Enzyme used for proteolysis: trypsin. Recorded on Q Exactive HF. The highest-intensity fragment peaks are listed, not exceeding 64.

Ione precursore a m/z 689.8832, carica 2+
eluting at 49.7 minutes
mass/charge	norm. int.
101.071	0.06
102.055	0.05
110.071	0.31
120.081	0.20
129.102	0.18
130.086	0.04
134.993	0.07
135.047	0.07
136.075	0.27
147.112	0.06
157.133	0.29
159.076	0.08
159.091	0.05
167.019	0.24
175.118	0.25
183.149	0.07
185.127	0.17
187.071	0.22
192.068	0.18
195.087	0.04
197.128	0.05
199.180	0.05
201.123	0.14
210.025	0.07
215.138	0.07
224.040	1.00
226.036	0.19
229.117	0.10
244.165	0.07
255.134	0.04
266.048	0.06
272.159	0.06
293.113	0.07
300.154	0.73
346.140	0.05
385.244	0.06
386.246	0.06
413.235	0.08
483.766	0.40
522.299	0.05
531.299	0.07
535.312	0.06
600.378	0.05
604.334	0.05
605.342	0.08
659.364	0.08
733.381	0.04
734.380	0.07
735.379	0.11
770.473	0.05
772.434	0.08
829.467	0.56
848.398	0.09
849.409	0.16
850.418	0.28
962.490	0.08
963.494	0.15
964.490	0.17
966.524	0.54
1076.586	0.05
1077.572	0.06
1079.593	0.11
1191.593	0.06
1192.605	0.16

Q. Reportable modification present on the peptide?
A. The answer is no.

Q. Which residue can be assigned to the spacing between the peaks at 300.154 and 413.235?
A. Peak-to-peak difference 113.081; matches leucine or isoleucine (L/I), residue mass 113.084.

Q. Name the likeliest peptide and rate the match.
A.
#1 DALIHGLQGWLR: 99%

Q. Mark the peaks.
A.
175.118	y1
531.299	y4
659.364	y5
772.434	y6
829.467	y7
966.524	y8
483.766	y8++
1079.593	y9
187.071	b2
300.154	b3
413.235	b4
159.076	a2
272.159	a3
385.244	a4
101.071	immonium Q
110.071	immonium H
159.091	immonium W

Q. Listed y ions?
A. y1, y4, y5, y6, y7, y8 and y9.

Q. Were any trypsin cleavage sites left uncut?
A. There are none.

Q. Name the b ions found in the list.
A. b2, b3 and b4.

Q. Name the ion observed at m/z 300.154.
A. The peak at m/z 300.154 belongs to b3, i.e. the first 3 residues (DAL), charge 1+.